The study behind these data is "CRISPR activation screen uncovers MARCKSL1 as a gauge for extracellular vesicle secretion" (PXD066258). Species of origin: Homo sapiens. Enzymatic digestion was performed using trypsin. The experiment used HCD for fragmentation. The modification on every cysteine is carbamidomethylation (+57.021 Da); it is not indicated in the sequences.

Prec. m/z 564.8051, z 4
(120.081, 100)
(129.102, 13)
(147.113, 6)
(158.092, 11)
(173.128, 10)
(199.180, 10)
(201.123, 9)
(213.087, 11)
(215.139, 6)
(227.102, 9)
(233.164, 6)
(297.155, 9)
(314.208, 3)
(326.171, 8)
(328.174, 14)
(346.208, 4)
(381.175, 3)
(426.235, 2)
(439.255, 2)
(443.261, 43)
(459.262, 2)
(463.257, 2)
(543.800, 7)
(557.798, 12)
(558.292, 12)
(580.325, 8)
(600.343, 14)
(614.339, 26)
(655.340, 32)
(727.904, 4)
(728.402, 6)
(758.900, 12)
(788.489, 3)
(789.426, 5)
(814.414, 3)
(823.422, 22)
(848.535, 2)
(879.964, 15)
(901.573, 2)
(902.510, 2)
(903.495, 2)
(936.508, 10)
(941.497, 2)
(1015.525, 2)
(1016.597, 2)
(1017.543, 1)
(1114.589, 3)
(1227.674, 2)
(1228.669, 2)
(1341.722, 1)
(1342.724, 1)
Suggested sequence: EIRDKFPEVIINFPDPAQK
Confidence: firm
Chemical formula: C104H162N26O30
Cleavages seen: 10 of 18
Protein match: Vigilin (HDLBP, Q00341)
Position in protein: 532-550
Organism: Homo sapiens
Residues the ladder does not order: E1-F6, P7-E8, I11-N12, A17-Q18
Peaks accounted for:
mz,ion
120.081,F immonium
129.102,y1-H2O
147.113,y1
213.087,internal PD
215.139,a2
227.102,internal PE
297.155,internal PAQ
326.171,internal PEV
328.174,y6^2
346.208,y3
381.175,internal PDPA
426.235,y4-NH3
439.255,internal PEVI
443.261,y4
557.798,b9^2
558.292,y5
614.339,b10^2
655.340,y6
727.904,b12^2
728.402,b12^2 iso1
789.426,b6
1015.525,b8
1114.589,b9
1227.674,b10
1228.669,b10 iso1